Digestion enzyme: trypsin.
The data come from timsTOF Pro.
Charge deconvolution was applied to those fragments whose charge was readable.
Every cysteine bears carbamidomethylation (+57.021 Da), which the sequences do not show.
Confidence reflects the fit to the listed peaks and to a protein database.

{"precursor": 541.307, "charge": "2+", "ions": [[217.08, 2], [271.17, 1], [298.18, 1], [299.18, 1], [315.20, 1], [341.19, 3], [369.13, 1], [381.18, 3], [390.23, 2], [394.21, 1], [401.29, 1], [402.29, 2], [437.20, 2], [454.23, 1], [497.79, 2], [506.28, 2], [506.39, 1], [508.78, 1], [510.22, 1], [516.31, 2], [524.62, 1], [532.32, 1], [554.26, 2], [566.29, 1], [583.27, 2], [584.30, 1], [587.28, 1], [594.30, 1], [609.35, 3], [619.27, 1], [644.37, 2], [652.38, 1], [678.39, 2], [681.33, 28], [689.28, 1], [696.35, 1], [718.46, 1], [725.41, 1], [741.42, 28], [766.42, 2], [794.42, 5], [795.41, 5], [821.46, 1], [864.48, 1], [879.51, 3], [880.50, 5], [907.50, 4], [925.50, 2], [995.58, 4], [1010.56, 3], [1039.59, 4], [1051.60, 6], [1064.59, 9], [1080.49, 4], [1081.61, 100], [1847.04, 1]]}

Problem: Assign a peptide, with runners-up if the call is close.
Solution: SPRPQDLIR
Posterior probability: 0.99

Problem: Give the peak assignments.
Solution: 271.17 y2-17, 341.19 b3, 401.29 y3, 454.23 int(PQDL), 497.79 y8(2+), 516.31 y4, 566.29 b5, 644.37 y5, 681.33 b6, 741.42 y6, 766.42 a7, 794.42 b7, 879.51 y7-18, 880.50 y7-17, 907.50 b8, 1081.61 parent

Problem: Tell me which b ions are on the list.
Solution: b3, b5, b6, b7 and b8.